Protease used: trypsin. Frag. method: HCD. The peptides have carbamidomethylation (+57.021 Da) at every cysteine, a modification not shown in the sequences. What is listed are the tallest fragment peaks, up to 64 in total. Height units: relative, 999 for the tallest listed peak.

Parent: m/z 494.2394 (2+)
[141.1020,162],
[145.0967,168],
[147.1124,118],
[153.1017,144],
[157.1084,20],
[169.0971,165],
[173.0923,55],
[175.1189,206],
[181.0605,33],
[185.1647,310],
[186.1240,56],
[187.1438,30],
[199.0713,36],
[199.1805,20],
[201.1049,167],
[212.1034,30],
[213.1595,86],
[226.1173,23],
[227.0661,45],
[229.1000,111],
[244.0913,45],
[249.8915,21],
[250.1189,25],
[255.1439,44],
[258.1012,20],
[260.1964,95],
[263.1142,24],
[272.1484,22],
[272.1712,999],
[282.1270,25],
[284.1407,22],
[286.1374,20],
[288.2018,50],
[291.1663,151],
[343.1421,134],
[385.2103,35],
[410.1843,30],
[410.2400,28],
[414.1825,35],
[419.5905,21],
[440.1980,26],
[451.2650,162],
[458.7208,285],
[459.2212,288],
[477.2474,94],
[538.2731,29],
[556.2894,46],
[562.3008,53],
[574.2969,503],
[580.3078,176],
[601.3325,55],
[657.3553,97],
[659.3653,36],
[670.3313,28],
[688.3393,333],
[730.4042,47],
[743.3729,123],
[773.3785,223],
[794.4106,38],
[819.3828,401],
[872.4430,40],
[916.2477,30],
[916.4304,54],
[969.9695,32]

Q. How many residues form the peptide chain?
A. Number of residues: 9.

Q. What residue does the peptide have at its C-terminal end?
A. Lysine, written K.

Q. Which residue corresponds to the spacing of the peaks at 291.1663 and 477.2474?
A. The interval measures 186.0811 and matches tryptophan (W), residue mass 186.0793.

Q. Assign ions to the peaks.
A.
| m/z | ion |
|---|---|
| 141.1020 | a2 |
| 147.1124 | y1 |
| 169.0971 | b2 |
| 282.1270 | b3-H2O |
| 291.1663 | y3 |
| 343.1421 | internal PMN |
| 414.1825 | b4 |
| 440.1980 | internal PMNP |
| 458.7208 | y8^2 |
| 459.2212 | y8^2 iso1 |
| 477.2474 | y4 |
| 556.2894 | y5-H2O |
| 574.2969 | y5 |
| 670.3313 | y6-H2O |
| 688.3393 | y6 |
| 819.3828 | y7 |
| 916.4304 | y8 |

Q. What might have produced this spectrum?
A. APMNPWGSK, probability 0.99
Looks chimeric with: IVGDLTDPR/2 at m/z 493.27, with y1 175.1189, b2 213.1595, y2 272.1712, b4 385.2103, y5 601.3325, y7 773.3785, y8 872.4430